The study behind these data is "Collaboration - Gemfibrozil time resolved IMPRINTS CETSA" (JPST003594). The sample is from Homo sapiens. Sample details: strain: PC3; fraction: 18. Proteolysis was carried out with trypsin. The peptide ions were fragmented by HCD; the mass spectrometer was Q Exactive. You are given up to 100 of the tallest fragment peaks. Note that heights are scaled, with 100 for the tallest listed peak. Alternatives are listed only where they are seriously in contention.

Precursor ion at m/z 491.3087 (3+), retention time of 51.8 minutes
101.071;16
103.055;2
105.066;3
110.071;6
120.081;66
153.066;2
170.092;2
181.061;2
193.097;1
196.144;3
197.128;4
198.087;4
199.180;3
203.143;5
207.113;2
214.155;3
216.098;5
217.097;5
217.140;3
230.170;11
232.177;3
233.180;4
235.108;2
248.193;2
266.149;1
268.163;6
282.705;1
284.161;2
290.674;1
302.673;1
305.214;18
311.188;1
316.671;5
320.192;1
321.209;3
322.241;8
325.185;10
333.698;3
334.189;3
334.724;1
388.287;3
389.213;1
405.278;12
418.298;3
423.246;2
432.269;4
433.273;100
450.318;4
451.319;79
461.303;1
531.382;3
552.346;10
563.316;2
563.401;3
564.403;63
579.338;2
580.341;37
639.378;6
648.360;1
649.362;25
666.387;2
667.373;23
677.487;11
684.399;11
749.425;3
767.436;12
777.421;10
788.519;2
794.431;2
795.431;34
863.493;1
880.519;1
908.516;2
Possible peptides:
1. [+304.2071]-QFSQILK[+304.2071] - 99%
Calculated monoisotopic mass: 1470.9055 Da
Precursor error: -0.9 ppm
Explained intensity: 78%
Bonds covered: 6 of 6
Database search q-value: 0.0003
Protein's organism: Homo sapiens
Measured neutral mass: 1470.904 Da
Fragment matches:
433.273  b1
451.319  y1
120.081  imm. F
564.403  y2
580.341  b2
795.431  b4
649.362  b3-H2O
667.373  b3
305.214  tag ion
101.071  imm. Q
405.278  a1
767.436  a4
677.487  y3
777.421  b4-H2O
552.346  a2
639.378  a3
217.097  internal FS-H2O
216.098  internal SQ
198.087  internal SQ-H2O
908.516  b5
235.108  internal FS
788.519  y4-NH3
563.316  b2-NH3
207.113  internal FS-CO
282.705  y2(2+)
880.519  a5